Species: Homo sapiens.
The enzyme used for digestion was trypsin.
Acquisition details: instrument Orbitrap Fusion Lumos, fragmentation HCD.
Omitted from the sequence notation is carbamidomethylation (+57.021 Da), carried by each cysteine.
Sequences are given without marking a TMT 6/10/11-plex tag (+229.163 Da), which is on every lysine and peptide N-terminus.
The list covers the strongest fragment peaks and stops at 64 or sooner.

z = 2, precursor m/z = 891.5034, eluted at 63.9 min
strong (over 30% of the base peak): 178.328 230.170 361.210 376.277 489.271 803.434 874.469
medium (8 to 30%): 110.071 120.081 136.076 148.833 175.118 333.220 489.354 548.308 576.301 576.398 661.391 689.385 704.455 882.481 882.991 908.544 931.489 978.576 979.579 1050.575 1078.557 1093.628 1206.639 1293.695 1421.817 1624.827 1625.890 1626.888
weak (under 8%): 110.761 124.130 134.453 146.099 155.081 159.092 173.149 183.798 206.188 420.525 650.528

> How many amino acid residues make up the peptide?
It has 12 residues.

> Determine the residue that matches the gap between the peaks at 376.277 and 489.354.
Gap 113.077: leucine or isoleucine (L/I), residue mass 113.084.

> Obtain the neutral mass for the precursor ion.
The expression (m/z − 1.00728) × 2 evaluates to 1780.992 Da.

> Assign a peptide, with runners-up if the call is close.
MQSINAGFQSLK (confidence 99%)

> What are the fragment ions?
120.081 = immonium F | 230.170 = tag ion | 333.220 = a1 | 361.210 = b1 | 376.277 = y1 | 489.271 = b2 | 489.354 = y2 | 548.308 = a3 | 576.301 = b3 | 576.398 = y3 | 661.391 = a4 | 689.385 = b4 | 704.455 = y4 | 803.434 = b5 | 874.469 = b6 | 882.481 = prec-H2O^2+ | 882.991 = prec-NH3^2+ | 908.544 = y6 | 931.489 = b7 | 979.579 = y7 | 1078.557 = b8 | 1093.628 = y8 | 1421.817 = y11